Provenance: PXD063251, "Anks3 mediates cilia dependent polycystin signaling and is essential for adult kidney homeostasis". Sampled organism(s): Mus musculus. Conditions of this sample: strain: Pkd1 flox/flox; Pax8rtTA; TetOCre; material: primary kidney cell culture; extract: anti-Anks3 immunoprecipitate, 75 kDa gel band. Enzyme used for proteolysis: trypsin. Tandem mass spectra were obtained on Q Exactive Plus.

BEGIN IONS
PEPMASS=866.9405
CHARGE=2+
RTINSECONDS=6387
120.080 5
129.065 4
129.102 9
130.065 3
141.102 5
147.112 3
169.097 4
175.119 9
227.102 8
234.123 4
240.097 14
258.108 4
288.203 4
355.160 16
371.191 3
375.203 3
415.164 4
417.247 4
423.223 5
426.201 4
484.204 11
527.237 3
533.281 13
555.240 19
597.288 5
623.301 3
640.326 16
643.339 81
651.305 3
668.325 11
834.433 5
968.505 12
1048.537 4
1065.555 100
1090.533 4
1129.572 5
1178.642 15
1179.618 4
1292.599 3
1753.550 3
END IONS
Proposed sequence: APEQELPPLDPEEIR
Reliability: 99%
Competing matches: n/a
Calculated mass: 1731.8679 Da
Explained intensity: 86%
Source protein: Ribonucleoprotein PTB-binding 1 (Raver1, Q9CW46)
Position in protein: 31-45
Order taken from the database: A1-P2, E3-Q4, P8-D10, P11-E12
Interpreted peaks:
mz,ion
141.10,a2
169.10,b2
175.12,y1
227.10,internal PE
240.10,internal EQ-H2O
258.11,internal EQ
288.20,y2
355.16,internal PEQ
371.19,internal QEL
417.25,y3
423.22,internal PPLD
426.20,b4
484.20,internal PEQE
533.28,y9^2
555.24,b5
597.29,internal PEQEL
640.33,a6
643.34,y5
651.31,b6-NH3
668.33,b6
968.51,y8
1048.54,y9-NH3
1065.56,y9
1090.53,b10
1178.64,y10